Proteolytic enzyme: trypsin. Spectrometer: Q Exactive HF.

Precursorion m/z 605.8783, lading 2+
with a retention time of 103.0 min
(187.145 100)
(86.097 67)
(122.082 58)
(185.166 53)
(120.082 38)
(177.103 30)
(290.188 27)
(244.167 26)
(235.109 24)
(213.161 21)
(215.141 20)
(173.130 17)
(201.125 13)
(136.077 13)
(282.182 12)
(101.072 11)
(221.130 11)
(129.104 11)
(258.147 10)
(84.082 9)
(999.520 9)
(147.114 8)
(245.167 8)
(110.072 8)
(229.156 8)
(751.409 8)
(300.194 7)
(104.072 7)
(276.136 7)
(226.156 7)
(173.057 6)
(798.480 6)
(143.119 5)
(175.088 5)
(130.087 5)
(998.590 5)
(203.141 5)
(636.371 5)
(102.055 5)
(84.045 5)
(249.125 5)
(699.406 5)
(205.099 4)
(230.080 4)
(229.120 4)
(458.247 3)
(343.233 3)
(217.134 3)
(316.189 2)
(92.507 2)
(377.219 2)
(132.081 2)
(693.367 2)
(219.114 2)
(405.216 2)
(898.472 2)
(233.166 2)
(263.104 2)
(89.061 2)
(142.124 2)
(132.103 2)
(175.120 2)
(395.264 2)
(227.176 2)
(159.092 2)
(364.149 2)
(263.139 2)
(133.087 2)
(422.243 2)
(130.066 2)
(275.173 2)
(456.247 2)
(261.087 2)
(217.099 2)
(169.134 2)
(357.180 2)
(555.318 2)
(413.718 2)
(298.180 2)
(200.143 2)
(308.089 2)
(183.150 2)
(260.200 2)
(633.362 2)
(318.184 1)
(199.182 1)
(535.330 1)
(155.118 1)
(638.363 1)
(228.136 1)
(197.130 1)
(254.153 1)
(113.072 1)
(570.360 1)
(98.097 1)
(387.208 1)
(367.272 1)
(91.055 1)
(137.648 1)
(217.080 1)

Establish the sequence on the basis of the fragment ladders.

Neutral mass 1209.742 Da (precursor m/z 605.8783, 2+).

Starting from water plus a proton (19.018), the y series reads from the C-terminus:
y1 147.114: +128.096 = K
y2 244.167: +97.053 = P
y3 343.233: +99.066 = V
y5 570.360: +227.127 = maybe A + R, or L/I + N, or Q + V; order not shown
y6 699.406: +129.046 = E
y7 798.480: +99.074 = V
y9 998.590: +200.110 = maybe L/I + S, or T + V; order not shown
From the last y ion up to MH+: 212.16 = maybe L/I + V; order not shown

b ladder from the N-terminus, baseline proton = 1.007:
b2 213.161: +212.154 = maybe L/I + V; order not shown
b3 300.194: +87.033 = S

b 300.194 plus y 798.480 differs from the neutral mass plus two protons by 113.08 = L/I

Partial sequence: [212.154]SLVE[227.127]VPK. I and L are not distinguished.

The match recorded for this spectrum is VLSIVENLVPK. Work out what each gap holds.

The gap of 212.154 is VL, calculated 212.152.
The gap of 227.127 is NL, calculated 227.127.
The whole peptide comes to 1209.733 Da, against 1209.742 measured.

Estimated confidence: very strong
Fragment annotation: 84.045 = E-H2O immonium | 84.082 = K-NH3 immonium | 86.097 = L/I immonium | 102.055 = E immonium | 129.104 = y1-H2O | 130.087 = y1-NH3 | 147.114 = y1 | 185.166 = a2 | 213.161 = b2 | 226.156 = y2-H2O | 244.167 = y2 | 282.182 = b3-H2O | 300.194 = b3 | 343.233 = y3 | 357.180 = int ENL | 395.264 = b4-H2O | 456.247 = int IVEN | 570.360 = y5 | 699.406 = y6 | 798.480 = y7 | 998.590 = y9